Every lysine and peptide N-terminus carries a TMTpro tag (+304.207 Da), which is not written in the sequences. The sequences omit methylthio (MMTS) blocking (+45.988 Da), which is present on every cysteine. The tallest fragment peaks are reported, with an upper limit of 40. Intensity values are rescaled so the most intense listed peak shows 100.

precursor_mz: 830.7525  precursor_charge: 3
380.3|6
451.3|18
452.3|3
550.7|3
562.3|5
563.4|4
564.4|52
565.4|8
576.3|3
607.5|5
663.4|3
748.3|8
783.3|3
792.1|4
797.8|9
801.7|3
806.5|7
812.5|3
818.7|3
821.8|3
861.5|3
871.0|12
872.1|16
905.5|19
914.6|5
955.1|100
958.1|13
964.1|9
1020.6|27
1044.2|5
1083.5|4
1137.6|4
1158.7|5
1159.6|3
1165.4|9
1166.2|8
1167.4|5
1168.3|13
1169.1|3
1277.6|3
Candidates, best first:
  EQPGEEYSEEEESVLK - 0.90
Modified residues: only the fixed ones
Calculated mass: 2489.2306 Da
Mass error: +2.0 ppm
Bond coverage: 6 of 15
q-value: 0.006
Order taken from the database: E1-Q2, P3-E11
What each peak is: 451.3 y1, 452.3 y1 13C, 562.3 b2, 564.4 y2, 565.4 y2 13C, 663.4 y3, 797.8 b11-H2O²⁺ or b11-NH3²⁺, 806.5 b11²⁺, 861.5 y5-H2O, 871.0 b12²⁺, 905.5 b13-H2O²⁺, 914.6 b13²⁺, 955.1 b14-H2O²⁺, 964.1 b14²⁺, 1020.6 b15²⁺

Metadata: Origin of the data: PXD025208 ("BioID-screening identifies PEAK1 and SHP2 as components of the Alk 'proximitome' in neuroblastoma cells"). Sample: Homo sapiens. Sample conditions: strain: neuroblastoma cell line expressing inducible ALK-BirA*; material: cells; extract: streptavidin pull-down of biotinylated proteins. The proteins underwent trypsin digestion. The mass spectrometer used was Orbitrap Fusion Lumos, with CID as the fragmentation method. The fragment scans are low resolution (about ±0.5 m/z).